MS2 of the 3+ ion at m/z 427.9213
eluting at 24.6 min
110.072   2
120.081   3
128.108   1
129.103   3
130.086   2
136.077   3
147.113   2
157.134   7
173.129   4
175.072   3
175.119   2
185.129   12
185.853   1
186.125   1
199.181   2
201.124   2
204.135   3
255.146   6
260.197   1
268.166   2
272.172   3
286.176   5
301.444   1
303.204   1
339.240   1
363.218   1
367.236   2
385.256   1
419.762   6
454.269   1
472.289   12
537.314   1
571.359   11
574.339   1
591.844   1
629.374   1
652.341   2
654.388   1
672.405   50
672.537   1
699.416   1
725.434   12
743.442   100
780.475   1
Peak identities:
ion	m/z
imm H	110.07
y1-18	129.10
y1-17	130.09
y1	147.11
a2	173.13
y2-18	186.13
b2	201.12
y2	204.14
y3-17	286.18
y3	303.20
y11^2+	591.84
y7	780.48
ID: VTTTVHNIIVGK 0.90
Theoretical neutral mass: 1280.7452 Da | Precursor error: -2.5 ppm | Matched intensity: 10% | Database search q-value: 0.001 | Source protein: Oxysterol-binding protein (osbp, A0AB32TLT7) | Protein's organism: Danio rerio | Observed mass: 1280.742 Da

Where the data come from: In terms of species, the sample is from Danio rerio. Experimental condition: material: gastrointestinal tract. The proteins were cleaved with trypsin. Acquired on Q Exactive HF with HCD.